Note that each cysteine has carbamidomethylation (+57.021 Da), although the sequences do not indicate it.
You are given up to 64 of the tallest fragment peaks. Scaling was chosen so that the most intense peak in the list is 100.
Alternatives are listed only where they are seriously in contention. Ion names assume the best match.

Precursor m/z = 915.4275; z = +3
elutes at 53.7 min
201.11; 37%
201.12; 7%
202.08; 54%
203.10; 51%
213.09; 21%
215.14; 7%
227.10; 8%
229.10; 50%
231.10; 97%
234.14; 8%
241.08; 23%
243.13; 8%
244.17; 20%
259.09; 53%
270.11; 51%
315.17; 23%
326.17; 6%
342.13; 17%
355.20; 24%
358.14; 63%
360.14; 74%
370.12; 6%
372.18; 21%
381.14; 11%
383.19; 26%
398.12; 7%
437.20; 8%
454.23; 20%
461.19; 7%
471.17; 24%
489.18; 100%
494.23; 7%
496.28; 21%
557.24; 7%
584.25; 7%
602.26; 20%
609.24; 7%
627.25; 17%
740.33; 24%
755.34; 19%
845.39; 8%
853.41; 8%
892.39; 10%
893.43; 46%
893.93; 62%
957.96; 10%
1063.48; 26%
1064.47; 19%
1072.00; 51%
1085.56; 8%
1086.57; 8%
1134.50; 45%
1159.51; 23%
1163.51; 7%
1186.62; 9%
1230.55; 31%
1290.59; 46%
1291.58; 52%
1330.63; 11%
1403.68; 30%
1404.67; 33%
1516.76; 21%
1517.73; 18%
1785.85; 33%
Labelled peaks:
201.11: internal-PM-CO
203.10: a2
213.09: b2-H2O
215.14: internal-EI-CO
227.10: internal-EP
229.10: internal-PM
231.10: b2
234.14: y2
241.08: internal-EE-H2O
243.13: internal-EI
259.09: internal-EE
270.11: internal-PGD
342.13: b3-H2O
358.14: internal-PME
360.14: b3
372.18: internal-EEI
383.19: internal-PGDI
437.20: y4-NH3
454.23: y4
461.19: a4
471.17: b4-H2O
489.18: b4
496.28: internal-PGDII
584.25: b5-H2O
602.26: b5
627.25: internal-PMEPGD
755.34: y6
892.39: y7
893.43: y17²⁺
893.93: y17²⁺ 13C
957.96: y18²⁺
1063.48: y20-NH3²⁺
1072.00: y20²⁺
1134.50: y10
1290.59: y12
1291.58: y12 13C
1403.68: y13
1404.67: y13 13C
1516.76: y14
1785.85: y17
Possible peptides: {"TEEEIPMEPGDIIGVAGNHWDGYSK": "high, 99%"}
Mods: none
Calculated monoisotopic mass: 2743.2436 Da
Backbone bonds with an ion: 14 of 24
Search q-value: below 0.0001
Protein match: Alpha-(1,6)-fucosyltransferase (Fut8, Q9WTS2)
Location: 517-541
Species: Mus musculus
Neutral mass: 2743.261 Da
Residues whose order the peaks leave open: T1-E2, P6-M7, P9-D11, G14-V15, A16-N18, W20-D21, G22-Y23, S24-K25

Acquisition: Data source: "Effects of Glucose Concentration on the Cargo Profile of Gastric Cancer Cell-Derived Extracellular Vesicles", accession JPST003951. Sample source (organism): Mus musculus. Sample details: strain: GAN-KP gastric cancer cells; material: extracellular vesicles from conditioned medium. The protein sample was treated with trypsin for digestion. Instrument of acquisition: Q Exactive.